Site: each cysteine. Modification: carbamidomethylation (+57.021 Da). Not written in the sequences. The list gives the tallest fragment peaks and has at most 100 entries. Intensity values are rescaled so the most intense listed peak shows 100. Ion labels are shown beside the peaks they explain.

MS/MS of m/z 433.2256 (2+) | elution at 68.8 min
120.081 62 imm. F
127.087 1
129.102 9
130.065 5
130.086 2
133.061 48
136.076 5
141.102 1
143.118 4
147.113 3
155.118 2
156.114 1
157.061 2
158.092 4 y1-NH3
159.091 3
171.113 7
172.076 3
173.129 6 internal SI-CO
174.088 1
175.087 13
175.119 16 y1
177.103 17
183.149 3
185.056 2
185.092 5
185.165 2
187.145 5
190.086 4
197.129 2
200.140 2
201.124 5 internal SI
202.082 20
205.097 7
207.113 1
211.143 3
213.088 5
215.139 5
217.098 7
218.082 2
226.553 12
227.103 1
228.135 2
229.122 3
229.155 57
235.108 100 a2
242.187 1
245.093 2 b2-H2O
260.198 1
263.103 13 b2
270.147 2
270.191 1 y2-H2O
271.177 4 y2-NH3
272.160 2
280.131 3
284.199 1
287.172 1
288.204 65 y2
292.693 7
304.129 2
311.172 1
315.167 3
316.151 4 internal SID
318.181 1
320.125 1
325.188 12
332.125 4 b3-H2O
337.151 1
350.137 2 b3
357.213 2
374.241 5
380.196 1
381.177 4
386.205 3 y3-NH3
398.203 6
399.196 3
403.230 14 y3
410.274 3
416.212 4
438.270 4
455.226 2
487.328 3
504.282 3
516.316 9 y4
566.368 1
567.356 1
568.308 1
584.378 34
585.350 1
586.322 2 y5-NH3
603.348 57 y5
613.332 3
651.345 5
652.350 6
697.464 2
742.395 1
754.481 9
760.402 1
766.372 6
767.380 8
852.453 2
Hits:
- DFSIDIR: low, 50%
- DFSIDLR: low, 50%
The I/L forms fit the peaks equally well.

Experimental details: The sample material stems from Fervidobacterium pennivorans DSM 9078. Recorded for this sample: strain: DSM 9078; genome: CP003260. The protein sample was treated with trypsin for digestion. The experiment used Orbitrap Exploris 480 as its mass spectrometer.